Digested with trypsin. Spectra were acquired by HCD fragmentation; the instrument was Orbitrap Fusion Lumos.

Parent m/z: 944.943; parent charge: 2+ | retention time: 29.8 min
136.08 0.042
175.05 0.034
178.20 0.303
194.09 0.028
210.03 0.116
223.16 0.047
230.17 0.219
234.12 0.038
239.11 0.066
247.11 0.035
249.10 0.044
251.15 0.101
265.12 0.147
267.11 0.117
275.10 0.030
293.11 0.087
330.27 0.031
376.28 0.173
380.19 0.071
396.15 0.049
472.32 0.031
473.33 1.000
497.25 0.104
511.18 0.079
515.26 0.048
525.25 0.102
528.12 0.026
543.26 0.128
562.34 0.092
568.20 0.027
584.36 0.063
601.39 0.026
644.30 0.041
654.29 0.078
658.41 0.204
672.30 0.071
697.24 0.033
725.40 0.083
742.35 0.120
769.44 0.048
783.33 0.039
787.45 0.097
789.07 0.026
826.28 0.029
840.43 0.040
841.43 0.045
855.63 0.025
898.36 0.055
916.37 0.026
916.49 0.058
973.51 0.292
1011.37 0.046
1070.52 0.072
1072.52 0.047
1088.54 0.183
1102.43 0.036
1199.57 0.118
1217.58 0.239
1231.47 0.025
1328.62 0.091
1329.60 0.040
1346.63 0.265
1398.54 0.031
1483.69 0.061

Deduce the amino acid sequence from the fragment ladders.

The neutral mass is 1887.871 Da for the 2+ precursor at m/z 944.943.

From the C-terminus, the y series, with water plus one proton (19.018) as its origin:
y1 376.28: +357.26 = K(+229.16)
y2 473.33: +97.05 = P
y3 601.39: +128.06 = Q
y4 658.41: +57.02 = G
y5 787.45: +129.04 = E
y6 916.49: +129.04 = E
y7 973.51: +57.02 = G
y8 1088.54: +115.03 = D
y9 1217.58: +129.04 = E
y10 1346.63: +129.05 = E
y11 1483.69: +137.06 = H
Between the last y ion and the whole peptide (MH+): 405.19 = unidentified residues

From the N-terminus, the b series, with one proton (1.007) as its origin:
b2 293.11: +292.10 = tentatively E + Y, order unknown
b4 543.26: +250.15 = tentatively H + L/I, order unknown
b5 672.30: +129.04 = E
b7 916.37: +244.07 = tentatively D + E, or M(+15.99) + P, order unknown
b ion 1102.43: +186.06 = tentatively W, or A + D, or E + G, order unknown
b ion 1231.47: +129.04 = E

From b 293.11, y 1483.69 and the neutral mass: 113.09 = L/I

From these steps alone: <gap 292.10>LHEEDGEEGQPK(+229.16). I and L are not distinguished.

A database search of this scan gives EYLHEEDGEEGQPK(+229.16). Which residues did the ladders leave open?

EY accounts for the 292.10 gap (calc. 292.106).
Total: 1887.869 Da calculated, 1887.871 Da from the precursor.

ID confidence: very high
Matched peaks: y1 (376.28); y2 (473.33); y3 (601.39); y4 (658.41); y5 (787.45); y6 (916.49); y7 (973.51); y8 (1088.54); y9 (1217.58); y10 (1346.63); y11 (1483.69); y11++ (742.35); b2 (293.11); b4 (543.26); b5 (672.30); b7 (916.37); b9 (1102.43); b10 (1231.47); y3-NH3 (584.36); y5-H2O (769.44); y9-H2O (1199.57); y10-H2O (1328.62); y10-NH3 (1329.60); b2-H2O (275.10); b4-H2O (525.25); b5-H2O (654.29); b6-H2O (783.33); b7-H2O (898.36); b12-H2O (1398.54); a2 (265.12); a4 (515.26); a5 (644.30); internal-LH-CO (223.16); internal-HE-CO (239.11); internal-HE-H2O (249.10); internal-LH (251.15); internal-HE (267.11); internal-LHE (380.19); internal-HEE (396.15); internal-HEED (511.18); immonium Y (136.08); intact tag (230.17)